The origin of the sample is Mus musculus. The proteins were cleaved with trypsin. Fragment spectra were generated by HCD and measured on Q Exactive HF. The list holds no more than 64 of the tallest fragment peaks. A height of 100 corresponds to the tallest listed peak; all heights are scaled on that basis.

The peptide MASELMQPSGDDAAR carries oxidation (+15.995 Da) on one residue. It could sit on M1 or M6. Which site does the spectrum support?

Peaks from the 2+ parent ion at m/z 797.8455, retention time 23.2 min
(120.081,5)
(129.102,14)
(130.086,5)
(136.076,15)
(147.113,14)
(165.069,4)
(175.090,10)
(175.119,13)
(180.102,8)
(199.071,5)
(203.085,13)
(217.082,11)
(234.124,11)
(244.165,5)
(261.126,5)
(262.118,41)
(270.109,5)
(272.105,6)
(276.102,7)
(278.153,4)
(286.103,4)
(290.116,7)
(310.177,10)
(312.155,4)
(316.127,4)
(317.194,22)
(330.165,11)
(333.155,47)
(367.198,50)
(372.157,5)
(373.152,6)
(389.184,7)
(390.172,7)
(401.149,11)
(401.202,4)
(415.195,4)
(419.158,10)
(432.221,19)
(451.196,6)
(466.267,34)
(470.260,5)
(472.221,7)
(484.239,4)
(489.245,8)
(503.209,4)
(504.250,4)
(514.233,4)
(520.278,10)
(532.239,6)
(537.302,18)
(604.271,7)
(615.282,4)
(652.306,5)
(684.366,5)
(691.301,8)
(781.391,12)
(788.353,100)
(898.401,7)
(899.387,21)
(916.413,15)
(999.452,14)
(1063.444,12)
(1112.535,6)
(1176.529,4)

It is on M6, making the peptide MASELM(ox)QPSGDDAAR. The assignment to M6 agrees with b2+ at 203.085, b4+ at 419.158 and y10+ at 1063.444, while the assignment to M1 does not.

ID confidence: 99%
Assigned peaks:
mz,ion
175.090,a2+
175.119,y1+
199.071,int. SE-H2O
203.085,b2+
217.082,int. SE
261.126,int. LM(ox)
262.118,a3+
272.105,b3-H2O+
276.102,int. M(ox)Q
290.116,b3+
312.155,int. SEL-H2O
317.194,y3+
330.165,int. SEL
372.157,int. ELM(ox)-H2O
373.152,int. M(ox)QP
389.184,int. LM(ox)Q
390.172,int. ELM(ox)
401.149,b4-H2O+
401.202,int. ASEL
415.195,y4-NH3+
419.158,b4+
432.221,y4+
504.250,a5+
514.233,b5-H2O+
532.239,b5+
604.271,y6+
615.282,b6-CH4SO+
691.301,y7+
788.353,y8+
898.401,y9-H2O+
899.387,y9-NH3+
916.413,y9+
999.452,y10-CH4SO+
1063.444,y10+
1112.535,y11-CH4SO+
1176.529,y11+